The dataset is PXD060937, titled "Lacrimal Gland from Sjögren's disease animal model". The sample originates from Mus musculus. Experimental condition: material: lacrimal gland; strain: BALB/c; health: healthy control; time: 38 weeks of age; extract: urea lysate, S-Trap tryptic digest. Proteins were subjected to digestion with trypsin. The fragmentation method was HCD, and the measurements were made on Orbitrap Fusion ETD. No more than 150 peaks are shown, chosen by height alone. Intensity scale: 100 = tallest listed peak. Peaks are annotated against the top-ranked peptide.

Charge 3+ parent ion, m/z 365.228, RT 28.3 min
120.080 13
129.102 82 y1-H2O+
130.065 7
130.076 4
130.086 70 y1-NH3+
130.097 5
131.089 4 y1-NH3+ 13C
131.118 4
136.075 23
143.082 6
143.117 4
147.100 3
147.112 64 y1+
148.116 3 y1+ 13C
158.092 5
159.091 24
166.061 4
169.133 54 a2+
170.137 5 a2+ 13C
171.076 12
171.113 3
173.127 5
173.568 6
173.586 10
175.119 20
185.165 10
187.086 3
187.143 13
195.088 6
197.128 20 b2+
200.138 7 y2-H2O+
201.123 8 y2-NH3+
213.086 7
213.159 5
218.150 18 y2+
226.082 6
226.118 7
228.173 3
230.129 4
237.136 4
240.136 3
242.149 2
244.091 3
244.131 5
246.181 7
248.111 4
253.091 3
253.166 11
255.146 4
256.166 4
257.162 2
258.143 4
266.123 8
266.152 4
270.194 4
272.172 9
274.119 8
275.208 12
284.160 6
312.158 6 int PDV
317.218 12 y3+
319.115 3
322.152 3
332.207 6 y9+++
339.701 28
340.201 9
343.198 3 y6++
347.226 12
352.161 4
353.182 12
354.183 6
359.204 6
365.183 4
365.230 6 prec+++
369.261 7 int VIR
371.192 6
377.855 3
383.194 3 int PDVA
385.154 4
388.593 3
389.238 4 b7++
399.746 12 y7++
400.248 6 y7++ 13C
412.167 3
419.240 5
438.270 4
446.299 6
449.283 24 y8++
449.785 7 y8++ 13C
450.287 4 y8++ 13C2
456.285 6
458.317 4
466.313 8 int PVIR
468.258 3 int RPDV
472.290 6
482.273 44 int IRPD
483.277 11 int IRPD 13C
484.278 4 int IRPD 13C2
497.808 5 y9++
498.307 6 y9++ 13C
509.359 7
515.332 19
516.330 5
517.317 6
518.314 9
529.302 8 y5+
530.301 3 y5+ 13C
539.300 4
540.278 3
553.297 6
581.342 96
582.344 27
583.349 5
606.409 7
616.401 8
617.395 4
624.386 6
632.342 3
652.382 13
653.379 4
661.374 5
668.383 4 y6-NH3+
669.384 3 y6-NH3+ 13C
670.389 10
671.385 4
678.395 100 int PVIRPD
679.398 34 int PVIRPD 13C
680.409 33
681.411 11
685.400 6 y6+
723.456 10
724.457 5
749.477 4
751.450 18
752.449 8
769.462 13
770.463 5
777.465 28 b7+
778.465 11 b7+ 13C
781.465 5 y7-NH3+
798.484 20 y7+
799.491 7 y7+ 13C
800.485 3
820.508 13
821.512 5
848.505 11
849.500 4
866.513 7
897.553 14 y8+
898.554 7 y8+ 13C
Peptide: VPVIRPDVAK (very strong)
Mods: none | Molecular formula: C50H88N14O13 | Calculated mass: 1092.6655 Da | Matched intensity: 47% | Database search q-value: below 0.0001 | Taxon: Mus musculus | Neutral mass: 1092.662 Da